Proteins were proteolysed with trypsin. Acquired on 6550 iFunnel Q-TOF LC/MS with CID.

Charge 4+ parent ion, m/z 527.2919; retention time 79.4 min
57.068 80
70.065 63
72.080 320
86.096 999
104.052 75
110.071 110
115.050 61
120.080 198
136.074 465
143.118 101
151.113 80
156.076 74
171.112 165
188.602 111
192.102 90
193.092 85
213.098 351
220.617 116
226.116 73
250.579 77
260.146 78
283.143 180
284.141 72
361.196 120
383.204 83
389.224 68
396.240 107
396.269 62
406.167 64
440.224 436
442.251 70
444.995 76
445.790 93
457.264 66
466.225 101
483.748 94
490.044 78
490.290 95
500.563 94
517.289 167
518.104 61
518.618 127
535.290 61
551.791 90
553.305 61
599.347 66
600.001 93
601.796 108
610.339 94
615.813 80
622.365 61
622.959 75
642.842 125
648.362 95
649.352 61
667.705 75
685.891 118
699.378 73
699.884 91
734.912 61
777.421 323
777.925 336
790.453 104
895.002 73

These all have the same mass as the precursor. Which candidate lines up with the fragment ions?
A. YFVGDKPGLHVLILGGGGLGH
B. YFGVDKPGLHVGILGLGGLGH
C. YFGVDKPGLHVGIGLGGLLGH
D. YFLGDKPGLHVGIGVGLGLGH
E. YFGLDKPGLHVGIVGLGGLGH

Result: E, YFGLDKPGLHVGIVGLGGLGH.

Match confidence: very high, 99%
Assignments: immonium P at 70.065 | immonium V at 72.080 | immonium L/I at 86.096 | immonium H at 110.071 | int(GG) at 115.050 | immonium F at 120.080 | immonium Y at 136.074 | int(GL-CO) at 143.118 | y1 at 156.076 | int(GL) at 171.112 | y4^2 at 192.102 | y2 at 213.098 | y5^2 at 220.617 | a2 at 283.143 | y4 at 383.204 | y5 at 440.224 | b15^3 at 518.618 | y6 at 553.305 | y19^3 at 599.347 | y7 at 610.339 | b12^2 at 642.842 | y20^3 at 648.362 | b13^2 at 699.378 | b13^2 M+1 at 699.884 | b15^2 at 777.421 | b15^2 M+1 at 777.925